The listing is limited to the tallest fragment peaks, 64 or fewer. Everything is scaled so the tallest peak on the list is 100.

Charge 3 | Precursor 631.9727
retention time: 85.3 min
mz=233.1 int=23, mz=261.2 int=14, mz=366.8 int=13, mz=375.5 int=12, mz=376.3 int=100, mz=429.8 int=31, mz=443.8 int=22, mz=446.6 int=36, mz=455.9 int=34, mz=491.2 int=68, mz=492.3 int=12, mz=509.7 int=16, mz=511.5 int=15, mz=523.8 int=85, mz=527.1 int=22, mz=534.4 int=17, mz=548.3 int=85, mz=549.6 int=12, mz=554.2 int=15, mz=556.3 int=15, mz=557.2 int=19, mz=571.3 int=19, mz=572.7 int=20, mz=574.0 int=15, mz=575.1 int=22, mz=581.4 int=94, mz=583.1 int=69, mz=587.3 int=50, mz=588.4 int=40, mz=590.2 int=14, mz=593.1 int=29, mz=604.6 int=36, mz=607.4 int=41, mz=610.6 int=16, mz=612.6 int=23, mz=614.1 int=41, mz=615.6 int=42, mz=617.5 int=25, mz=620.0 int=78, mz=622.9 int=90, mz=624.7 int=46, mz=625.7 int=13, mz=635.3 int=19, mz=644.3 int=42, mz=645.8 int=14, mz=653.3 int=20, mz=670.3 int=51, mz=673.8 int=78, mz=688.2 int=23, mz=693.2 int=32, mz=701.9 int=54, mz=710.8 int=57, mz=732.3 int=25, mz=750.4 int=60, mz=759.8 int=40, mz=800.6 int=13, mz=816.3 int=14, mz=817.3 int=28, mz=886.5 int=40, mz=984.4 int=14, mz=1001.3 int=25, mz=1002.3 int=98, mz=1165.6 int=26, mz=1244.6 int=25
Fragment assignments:
y1 +K[+229.1629]	376.3
y2 +D	491.2
y3 +G	548.3
y4 +S	635.3
y5 +D	750.4
y6++ +C[+57.0215]	455.9
y8++ +S[+79.9663]F	612.6
b3 +[+229.1629]-LEV	571.3
b4 +V	670.3
b6 +S[+79.9663]F	984.4
b7++ +C[+57.0215]	572.7
b9++ +DS	673.8
b11++ +GD	759.8
y5-H2O	732.3
b6-H3PO4	886.5
b6-H3PO4++	443.8
b7-H3PO4++	523.8
b8-H3PO4++	581.4
b9-H3PO4++	624.7
b11-H3PO4++	710.8
b10-H3PO4++ or y9-H2O++	653.3
y2 M+1	492.3
Candidates, best first:
- [+229.1629]-LEVVS[+79.9663]FC[+57.0215]DSGDK[+229.1629], 0.99
Chemical formula: C73[13C]8H131N16[15N]2O29PS; Theoretical neutral mass: 1892.8997 Da; Precursor mass error: -1.8 ppm; Cleavages seen: 8 of 11; Observed mass: 1892.896 Da; Residues whose order the peaks leave open: L1-V3, S5-F6

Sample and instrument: The sample is from Homo sapiens. Sample conditions: strain: HEK293T; material: cells; extract: phosphopeptide enrichment (Fe-NTA); fraction: 5. Protease for the digest: trypsin. The mass spectrometer used was Orbitrap Fusion Lumos, with CID as the fragmentation method. Fragment masses are of low resolution, good to about 0.5 m/z.